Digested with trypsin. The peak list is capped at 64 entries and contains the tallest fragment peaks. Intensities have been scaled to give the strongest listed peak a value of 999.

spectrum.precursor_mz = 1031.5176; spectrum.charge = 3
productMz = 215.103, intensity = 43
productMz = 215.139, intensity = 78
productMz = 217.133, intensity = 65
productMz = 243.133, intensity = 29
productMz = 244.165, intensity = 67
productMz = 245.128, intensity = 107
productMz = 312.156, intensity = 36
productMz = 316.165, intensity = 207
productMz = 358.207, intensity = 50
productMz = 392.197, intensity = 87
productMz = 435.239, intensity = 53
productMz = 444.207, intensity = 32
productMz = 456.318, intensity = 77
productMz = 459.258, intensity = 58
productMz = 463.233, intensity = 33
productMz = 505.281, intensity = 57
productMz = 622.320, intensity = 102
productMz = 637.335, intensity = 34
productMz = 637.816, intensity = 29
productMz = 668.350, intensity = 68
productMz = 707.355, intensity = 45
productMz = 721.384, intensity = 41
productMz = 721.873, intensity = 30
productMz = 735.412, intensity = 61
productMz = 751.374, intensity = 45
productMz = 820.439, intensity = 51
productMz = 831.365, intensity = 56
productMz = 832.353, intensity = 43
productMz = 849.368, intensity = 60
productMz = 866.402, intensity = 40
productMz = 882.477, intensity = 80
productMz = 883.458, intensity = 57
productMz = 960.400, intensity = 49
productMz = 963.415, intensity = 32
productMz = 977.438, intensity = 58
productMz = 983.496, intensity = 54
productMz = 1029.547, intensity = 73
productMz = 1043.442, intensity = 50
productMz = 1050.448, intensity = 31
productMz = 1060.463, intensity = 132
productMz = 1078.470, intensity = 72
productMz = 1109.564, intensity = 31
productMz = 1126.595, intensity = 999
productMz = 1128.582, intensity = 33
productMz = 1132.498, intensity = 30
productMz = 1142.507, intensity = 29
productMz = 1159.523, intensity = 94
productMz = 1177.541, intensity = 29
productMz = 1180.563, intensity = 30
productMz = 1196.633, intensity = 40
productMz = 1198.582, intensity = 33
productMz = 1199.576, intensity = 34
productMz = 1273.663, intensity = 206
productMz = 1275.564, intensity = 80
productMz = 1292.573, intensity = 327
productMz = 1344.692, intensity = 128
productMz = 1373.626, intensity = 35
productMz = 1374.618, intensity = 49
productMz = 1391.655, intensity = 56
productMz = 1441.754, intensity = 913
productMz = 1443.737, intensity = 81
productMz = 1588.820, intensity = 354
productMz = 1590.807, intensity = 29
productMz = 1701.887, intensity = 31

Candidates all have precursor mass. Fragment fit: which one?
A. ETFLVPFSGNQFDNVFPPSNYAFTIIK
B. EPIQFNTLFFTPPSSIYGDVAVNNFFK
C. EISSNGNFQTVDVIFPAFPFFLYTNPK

Option: C; peptide: EISSNGNFQTVDVIFPAFPFFLYTNPK. A count of matched b and y ions gives 0 for A, 0 for B and 22 for C.

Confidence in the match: 0.99
Labelled peaks: 1126.595: y(9), 1441.754: y(12), 1588.820: y(13), 1292.573: b(12), 316.165: internal FPA, 1273.663: y(10), 1060.463: b(10)-H2O, 1344.692: y(11), 245.128: internal FP, 622.320: y(5), 1159.523: b(11)-H2O, 392.197: internal FPF, 1275.564: b(12)-NH3, 882.477: y(7), 215.139: a(2), 1029.547: y(8), 1078.470: b(10), 244.165: y(2), 217.133: internal FP-CO, 735.412: y(6), 849.368: b(8), 459.258: y(4), 977.438: b(9), 505.281: internal PFFL, 831.365: b(8)-H2O, 1391.655: b(13), 358.207: y(3), 1374.618: b(13)-NH3, 960.400: b(9)-NH3, 707.355: internal PAFPFF, 832.353: b(8)-NH3, 215.103: internal VD, 721.384: y(12)^2+, 312.156: b(3)-H2O, 1373.626: b(13)-H2O, 637.335: y(10)^2+, 463.233: internal FPAF, 444.207: internal QTVD, 1109.564: y(9)-NH3, 1701.887: y(14), 1177.541: b(11), 243.133: b(2)